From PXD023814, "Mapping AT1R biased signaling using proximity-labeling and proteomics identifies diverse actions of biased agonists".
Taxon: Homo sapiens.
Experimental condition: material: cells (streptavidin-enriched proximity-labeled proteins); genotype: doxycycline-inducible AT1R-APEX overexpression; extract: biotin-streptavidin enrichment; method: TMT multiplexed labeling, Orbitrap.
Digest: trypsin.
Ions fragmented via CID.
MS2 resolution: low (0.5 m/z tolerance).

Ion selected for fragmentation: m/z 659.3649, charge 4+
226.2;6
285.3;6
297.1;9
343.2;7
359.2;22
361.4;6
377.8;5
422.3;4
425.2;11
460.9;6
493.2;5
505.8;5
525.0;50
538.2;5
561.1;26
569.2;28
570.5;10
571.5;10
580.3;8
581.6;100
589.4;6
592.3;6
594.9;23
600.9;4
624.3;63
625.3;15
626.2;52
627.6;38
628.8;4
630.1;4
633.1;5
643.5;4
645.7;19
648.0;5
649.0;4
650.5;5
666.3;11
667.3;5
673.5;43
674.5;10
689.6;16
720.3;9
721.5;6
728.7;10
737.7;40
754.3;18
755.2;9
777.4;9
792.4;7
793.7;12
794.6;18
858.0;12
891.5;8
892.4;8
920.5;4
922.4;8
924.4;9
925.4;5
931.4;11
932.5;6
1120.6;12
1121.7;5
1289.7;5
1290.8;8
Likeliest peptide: (tmt)-EPPAPAQQLQPQPVAVQGPEPAR
Match confidence: almost certain
Other possibilities: none
PTMs: a TMT 6/10/11-plex tag on the N-terminus; Share of listed intensity explained: 55%; Cleavages seen: 13 of 22; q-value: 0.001; From protein: Putative divalent cation/proton antiporter TMEM165 (TMEM165, Q9HC07); Position in protein: 45-67; Species: Homo sapiens; Neutral mass: 2633.430 Da
Peak annotations:
y3 +PAR	343.2
y5 +PE	569.2
y5++	285.3
y6 +G	626.2
y7 +Q	754.3
y7++	377.8
y9 +AV	924.4
y11 +PV	1120.6
y11++	561.1
y13++ +PQ	673.5
y14++ +Q	737.7
y16++ +QL	858.0
b1 +(tmt)-E	359.2
b4 +PPA	624.3
b6 +PA	792.4
b7 +Q	920.5
b9++ +QL	581.6
b10 +Q	1289.7
b15++	891.5
b4 isotope	625.3
y7 isotope	755.2
y9 isotope	925.4
y11 isotope	1121.7